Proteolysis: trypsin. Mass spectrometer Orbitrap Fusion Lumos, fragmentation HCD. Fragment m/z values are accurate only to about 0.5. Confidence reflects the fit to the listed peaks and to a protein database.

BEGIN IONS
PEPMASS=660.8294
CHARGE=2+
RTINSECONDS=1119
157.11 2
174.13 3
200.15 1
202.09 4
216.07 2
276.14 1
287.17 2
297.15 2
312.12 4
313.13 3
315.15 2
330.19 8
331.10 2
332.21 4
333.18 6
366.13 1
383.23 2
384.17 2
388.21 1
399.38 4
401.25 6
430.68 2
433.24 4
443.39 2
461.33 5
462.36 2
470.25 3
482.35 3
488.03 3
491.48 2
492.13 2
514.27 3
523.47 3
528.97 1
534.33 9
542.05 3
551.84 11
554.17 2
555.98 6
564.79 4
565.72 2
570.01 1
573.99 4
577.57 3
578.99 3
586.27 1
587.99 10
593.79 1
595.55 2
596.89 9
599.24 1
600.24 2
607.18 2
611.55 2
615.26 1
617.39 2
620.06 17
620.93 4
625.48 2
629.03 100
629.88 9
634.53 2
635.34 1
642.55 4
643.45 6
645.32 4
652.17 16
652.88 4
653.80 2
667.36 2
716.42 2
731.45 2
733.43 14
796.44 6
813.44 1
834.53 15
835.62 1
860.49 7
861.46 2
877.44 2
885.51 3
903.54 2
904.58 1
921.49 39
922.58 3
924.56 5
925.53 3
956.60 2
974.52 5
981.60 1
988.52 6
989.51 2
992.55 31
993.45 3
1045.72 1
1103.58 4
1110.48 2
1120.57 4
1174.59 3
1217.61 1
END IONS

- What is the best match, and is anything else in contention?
  RIEAM[Oxidation]NEKGEK (confidence 95%)

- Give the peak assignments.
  {"652.17": "p-H2O^2", "834.53": "y7-NH3", "587.99": "b10^2", "860.49": "b7", "333.18": "y3", "988.52": "b8", "461.33": "y4", "399.38": "b3", "470.25": "b4", "1174.59": "b10", "315.15": "y3-H2O", "617.39": "b5", "989.51": "b8 13C", "462.36": "y4 13C", "861.46": "b7 13C", "835.62": "y7-NH3 13C"}

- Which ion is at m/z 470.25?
  m/z 470.25: b4, the first 4 residues (RIEA), charge 1+.

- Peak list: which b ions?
  b3, b4, b5, b7, b8 and b10.